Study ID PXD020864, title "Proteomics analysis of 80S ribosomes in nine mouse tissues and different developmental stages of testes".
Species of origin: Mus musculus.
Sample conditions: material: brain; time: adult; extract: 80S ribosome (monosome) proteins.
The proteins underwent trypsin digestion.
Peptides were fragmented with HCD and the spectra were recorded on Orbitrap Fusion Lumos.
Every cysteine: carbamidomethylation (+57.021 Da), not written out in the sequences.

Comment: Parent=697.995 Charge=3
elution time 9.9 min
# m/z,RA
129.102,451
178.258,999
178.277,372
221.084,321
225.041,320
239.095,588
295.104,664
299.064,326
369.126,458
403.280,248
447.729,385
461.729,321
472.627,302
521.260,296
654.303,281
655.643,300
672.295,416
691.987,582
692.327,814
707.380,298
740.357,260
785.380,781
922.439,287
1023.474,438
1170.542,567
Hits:
1) EREEQIHFSNDSNSSGKK (confidence 90%)
Modified residues: none
Chemical formula: C85H134N28O34
Calculated mass: 2090.9617 Da
Bond coverage: 4 of 17
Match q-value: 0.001
Precursor neutral mass: 2090.963 Da
Order not fixed by the main ion series: E1-Q5, S9-K18
Peak annotations: y1-18 (129.102) | y12^2 (654.303) | b5 (672.295) | precursor-18^3 (691.987) | precursor-17^3 (692.327) | b6 (785.380) | b7 (922.439) | y10 (1023.474) | y11 (1170.542)